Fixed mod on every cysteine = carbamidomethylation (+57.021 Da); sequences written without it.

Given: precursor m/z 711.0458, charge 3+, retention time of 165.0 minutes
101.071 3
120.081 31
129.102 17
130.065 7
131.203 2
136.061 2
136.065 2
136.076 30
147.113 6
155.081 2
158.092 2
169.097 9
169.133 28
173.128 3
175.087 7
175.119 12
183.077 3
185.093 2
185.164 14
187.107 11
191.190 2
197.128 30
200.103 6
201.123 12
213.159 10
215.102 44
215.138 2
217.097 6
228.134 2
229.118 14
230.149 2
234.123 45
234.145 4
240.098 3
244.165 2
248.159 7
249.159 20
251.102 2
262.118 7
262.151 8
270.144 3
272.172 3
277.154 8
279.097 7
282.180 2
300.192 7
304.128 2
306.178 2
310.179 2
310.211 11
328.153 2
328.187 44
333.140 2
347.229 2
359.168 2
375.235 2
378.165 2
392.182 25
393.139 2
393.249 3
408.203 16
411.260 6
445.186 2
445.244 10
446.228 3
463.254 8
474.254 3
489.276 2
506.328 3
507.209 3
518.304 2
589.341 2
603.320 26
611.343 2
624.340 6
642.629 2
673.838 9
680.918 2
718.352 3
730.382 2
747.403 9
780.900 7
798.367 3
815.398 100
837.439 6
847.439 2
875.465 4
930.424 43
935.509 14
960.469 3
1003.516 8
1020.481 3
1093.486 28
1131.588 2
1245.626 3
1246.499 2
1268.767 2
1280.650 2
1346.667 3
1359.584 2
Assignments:
y1	175.119
y4	518.304
y5	589.341
y7	747.403
y8	875.465
y10	1003.516
y11	1131.588
y12	1245.626
y13	1346.667
y13(2+)	673.838
y14(2+)	730.382
y15(2+)	780.900
y16(2+)	837.439
y18(2+)	935.509
b2	262.118
b3	359.168
y1-NH3	158.092
a2	234.123
imm. Q	101.071
imm. F	120.081
Rank 1: NFPVITITNQGAQGTASQKR (confidence 99%)
Mods: none
Chemical formula: C91H151N29O30
Calculated mass: 2130.1182 Da
Precursor mass error: -1.2 ppm
Backbone bonds with an ion: 14 of 19
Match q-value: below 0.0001
Protein match: Aminopeptidase (TRIADDRAFT_36517, B3S7T8)
Residues: 460-479
Order taken from the database: N1-F2, G11-A12, G14-T15, S17-K19

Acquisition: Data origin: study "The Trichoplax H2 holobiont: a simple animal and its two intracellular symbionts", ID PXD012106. Sample species: Trichoplax sp. H2. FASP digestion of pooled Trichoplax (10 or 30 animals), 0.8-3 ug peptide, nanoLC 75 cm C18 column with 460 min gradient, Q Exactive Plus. Sample details: material: whole animals. The protein sample was treated with trypsin for digestion. Frag. method: HCD.